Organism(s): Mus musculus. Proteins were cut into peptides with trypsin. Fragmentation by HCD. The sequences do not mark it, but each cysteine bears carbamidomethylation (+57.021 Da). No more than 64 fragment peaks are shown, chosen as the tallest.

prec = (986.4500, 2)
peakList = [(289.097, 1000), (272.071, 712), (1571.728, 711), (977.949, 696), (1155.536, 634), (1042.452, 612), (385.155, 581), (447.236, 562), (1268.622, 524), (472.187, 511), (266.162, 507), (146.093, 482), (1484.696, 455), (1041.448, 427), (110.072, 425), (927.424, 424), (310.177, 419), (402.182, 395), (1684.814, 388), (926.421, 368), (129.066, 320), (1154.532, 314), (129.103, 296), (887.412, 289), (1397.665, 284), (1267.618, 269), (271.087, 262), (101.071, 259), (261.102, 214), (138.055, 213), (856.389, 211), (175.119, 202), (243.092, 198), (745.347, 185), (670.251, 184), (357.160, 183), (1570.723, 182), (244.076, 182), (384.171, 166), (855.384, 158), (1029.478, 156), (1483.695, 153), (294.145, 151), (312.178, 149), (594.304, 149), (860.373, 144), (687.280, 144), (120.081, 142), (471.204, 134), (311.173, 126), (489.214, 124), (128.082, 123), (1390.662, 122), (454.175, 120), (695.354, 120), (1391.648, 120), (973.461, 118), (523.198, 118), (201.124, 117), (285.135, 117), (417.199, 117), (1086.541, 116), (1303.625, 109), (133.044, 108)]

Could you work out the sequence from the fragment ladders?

Precursor at m/z 986.4500 and 2+, hence neutral mass 1970.885 Da.

Stepping through the y ions from the C-terminus, beginning from water plus a proton (19.018):
y2 310.177: +291.159 = a gap that may be K + Y (this step gives no order)
y3 447.236: +137.059 = H
y4 594.304: +147.068 = F
y5 695.354: +101.050 = T
y6 855.384: +160.030 = C(+57.02)
y7 926.421: +71.037 = A
y8 1041.448: +115.027 = D
y9 1154.532: +113.084 = L/I
y10 1267.618: +113.086 = L/I
y12 1483.695: +216.077 = a gap that may be D + T, or E + S (this step gives no order)
y13 1570.723: +87.028 = S
The gap from the last y ion to the whole peptide (MH+) is 401.17, which corresponds to a gap (residues unknown)

Reading from the N-terminal end, the b series starts at a proton (1.007):
b2 289.097: +288.090 = a gap that may be C(+57.02) + Q (this step gives no order)
b3 402.182: +113.085 = L/I
b4 489.214: +87.032 = S

So far the sequence reads <288.090>LS<216.077>LLDACTFH<291.159>, with masses in place of the unread parts. I and L are not distinguished.

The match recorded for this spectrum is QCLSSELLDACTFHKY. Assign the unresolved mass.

- QC[+57.0215]: calculated 288.089, observed 288.090
- SE: calculated 216.075, observed 216.077
- KY: calculated 291.158, observed 291.159
Calculated mass 1970.887 Da; observed 1970.885 Da.

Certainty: 99%
Peaks accounted for:
y2: 310.18
y3: 447.24
y4: 594.30
y5: 695.35
y6: 855.38
y7: 926.42
y8: 1041.45
y9: 1154.53
y10: 1267.62
y12: 1483.70
y13: 1570.72
b2: 289.10
b3: 402.18
b4: 489.21
b2-H2O: 271.09
b2-NH3: 272.07
b3-H2O: 384.17
b3-NH3: 385.16
b4-H2O: 471.20
b4-NH3: 472.19
b6-H2O: 687.28
a1: 101.07
a2: 261.10
int(LS): 201.12
int(HK): 266.16
int(FH): 285.14
int(LSSE): 417.20
H immonium: 110.07
F immonium: 120.08
C(cam) immonium: 133.04
y7 isotope: 927.42